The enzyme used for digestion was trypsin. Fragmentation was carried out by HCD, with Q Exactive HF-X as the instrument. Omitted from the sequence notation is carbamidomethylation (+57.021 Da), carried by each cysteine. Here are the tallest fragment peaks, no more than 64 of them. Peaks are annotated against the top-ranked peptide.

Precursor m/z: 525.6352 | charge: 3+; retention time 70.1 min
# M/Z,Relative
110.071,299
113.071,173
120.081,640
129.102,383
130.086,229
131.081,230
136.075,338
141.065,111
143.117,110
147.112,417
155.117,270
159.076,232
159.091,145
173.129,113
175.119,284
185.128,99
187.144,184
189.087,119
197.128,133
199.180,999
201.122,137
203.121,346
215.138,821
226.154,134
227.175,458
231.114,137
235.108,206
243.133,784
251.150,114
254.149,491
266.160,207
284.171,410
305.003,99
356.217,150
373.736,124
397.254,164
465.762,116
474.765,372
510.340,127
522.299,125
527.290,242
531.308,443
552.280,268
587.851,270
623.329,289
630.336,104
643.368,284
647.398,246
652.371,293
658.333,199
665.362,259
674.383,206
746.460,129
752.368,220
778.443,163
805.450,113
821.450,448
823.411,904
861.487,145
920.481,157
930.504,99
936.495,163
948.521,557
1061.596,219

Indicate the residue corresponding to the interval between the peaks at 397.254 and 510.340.
Peak-to-peak difference 113.086; matches leucine or isoleucine (L/I), residue mass 113.084.

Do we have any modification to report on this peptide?
Nope.

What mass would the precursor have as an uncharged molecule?
M = (m/z − 1.00728) × 3 = 1573.884 Da.

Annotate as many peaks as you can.
147.11  y1
284.17  y2
397.25  y3
510.34  y4
647.40  y5
746.46  y6
373.74  y6 2+
861.49  y7
948.52  y8
474.77  y8 2+
531.31  y9 2+
587.85  y10 2+
652.37  y11 2+
159.08  b2
129.10  y1-H2O
130.09  y1-NH3
266.16  y2-H2O
930.50  y8-H2O
465.76  y8-H2O 2+
522.30  y9-H2O 2+
643.37  y11-H2O 2+
141.07  b2-H2O
254.15  b3-H2O
131.08  a2
356.22  internal-IEI
110.07  H immonium

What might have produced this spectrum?
GTIEILSDVHLIHK 99%

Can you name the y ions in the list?
y1, y2, y3, y4, y5, y6, y7, y8, y9, y10 and y11.

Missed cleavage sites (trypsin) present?
No, none.

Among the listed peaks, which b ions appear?
b2.

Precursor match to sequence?
Referenced to the computed m/z of 525.6349, the error is +0.6 ppm.